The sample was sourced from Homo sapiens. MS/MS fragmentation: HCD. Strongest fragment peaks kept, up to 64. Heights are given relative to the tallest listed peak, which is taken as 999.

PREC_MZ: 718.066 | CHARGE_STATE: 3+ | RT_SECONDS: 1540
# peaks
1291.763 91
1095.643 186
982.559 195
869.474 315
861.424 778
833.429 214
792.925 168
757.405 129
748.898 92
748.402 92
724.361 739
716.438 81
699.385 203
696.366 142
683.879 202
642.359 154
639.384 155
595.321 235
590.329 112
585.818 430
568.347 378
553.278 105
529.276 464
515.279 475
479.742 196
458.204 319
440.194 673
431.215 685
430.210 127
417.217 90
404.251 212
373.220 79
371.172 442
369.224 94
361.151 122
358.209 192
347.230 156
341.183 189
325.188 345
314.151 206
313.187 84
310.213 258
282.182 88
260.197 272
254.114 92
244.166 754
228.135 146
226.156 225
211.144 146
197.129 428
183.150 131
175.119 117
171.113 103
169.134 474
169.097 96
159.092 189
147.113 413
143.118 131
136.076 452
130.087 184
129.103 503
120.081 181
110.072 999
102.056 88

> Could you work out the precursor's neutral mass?
The value is 2151.176 Da, the product of (m/z − 1.00728) and 3.

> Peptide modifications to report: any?
Yes, this peptide has acetylation on the N-terminus.

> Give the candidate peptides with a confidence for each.
[Acetyl]-RVAPEEHPVLLTEAPLNPK (firm)

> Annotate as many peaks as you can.
m/z 102.06: Imm-E
m/z 110.07: Imm-H
m/z 129.10: y1-H2O+
m/z 130.09: y1-NH3+
m/z 143.12: int(VA-CO)
m/z 147.11: y1+
m/z 169.10: int(AP)
m/z 169.13: int(PV-CO)
m/z 171.11: int(VA)
m/z 183.15: int(PL-CO)
m/z 197.13: int(PV)
m/z 211.14: int(PL)
m/z 226.16: y2-H2O+
m/z 228.14: int(LN)
m/z 244.17: y2+
m/z 282.18: int(APL)
m/z 310.21: int(PVL)
m/z 325.19: int(PLN)
m/z 341.18: y3-NH3+
m/z 358.21: y3+
m/z 369.22: b3+
m/z 431.22: b7++
m/z 479.74: b8++
m/z 529.28: b9++
m/z 568.35: y5+
m/z 585.82: b10++
m/z 595.32: b5+
m/z 639.38: y6+
m/z 642.36: b11++
m/z 683.88: b12-H2O++
m/z 696.37: a6+
m/z 724.36: b6+
m/z 748.40: b13-H2O++
m/z 748.90: b13-NH3++
m/z 757.41: b13++
m/z 792.93: b14++
m/z 833.43: a7+
m/z 861.42: b7+
m/z 869.47: y8+
m/z 982.56: y9+
m/z 1095.64: y10+
m/z 1291.76: y12+

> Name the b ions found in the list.
b3, b5, b6, b7, b8, b9, b10, b11, b13 and b14.

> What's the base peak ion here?
For m/z 110.072, the assignment is Imm-H: the immonium ion of histidine.